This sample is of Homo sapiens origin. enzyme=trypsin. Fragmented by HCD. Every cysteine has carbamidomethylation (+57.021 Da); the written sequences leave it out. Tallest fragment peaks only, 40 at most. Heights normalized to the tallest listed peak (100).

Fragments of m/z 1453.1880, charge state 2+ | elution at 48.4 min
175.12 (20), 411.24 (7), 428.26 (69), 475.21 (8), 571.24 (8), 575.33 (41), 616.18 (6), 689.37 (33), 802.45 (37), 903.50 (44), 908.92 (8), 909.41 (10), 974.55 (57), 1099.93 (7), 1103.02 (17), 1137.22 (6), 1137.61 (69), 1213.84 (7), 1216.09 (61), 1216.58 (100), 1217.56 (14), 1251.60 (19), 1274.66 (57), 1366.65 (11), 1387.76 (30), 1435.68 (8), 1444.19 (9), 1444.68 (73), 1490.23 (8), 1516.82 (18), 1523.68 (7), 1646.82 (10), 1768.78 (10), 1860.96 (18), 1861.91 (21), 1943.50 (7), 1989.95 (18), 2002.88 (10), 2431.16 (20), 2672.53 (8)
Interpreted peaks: {"y1": 175.12, "y4": 428.26, "y5": 575.33, "y6": 689.37, "y7": 802.45, "y8": 903.50, "y9": 974.55, "y10": 1137.61, "y11": 1274.66, "y12": 1387.76, "y16": 1860.96, "y17": 1989.95, "y19++": 1103.02, "y21": 2431.16, "y21++": 1216.09, "y22++": 1251.60, "b5": 475.21, "b16": 1768.78, "b18": 2002.88, "y4-NH3": 411.24, "p-H2O++": 1444.19, "p-NH3++": 1444.68, "internal-PESQE": 571.24, "y21++ iso1": 1216.58}
Putative IDs:
#1 SSTQAPESQESQEELHYATLNFPGVR (very strong, 99%)
Chemical formula: C124H189N35O46
Error: +3.0 ppm
Intensity explained: 84%
Bonds covered: 15 of 25
Protein: Sialic acid-binding Ig-like lectin 10 (SIGLEC10, Q96LC7)
Residues: 651-676
Neutral mass: 2904.361 Da
Stretches of unproven order: S1-Q4, P6-E7, S8-Q9, S11-E14, P23-V25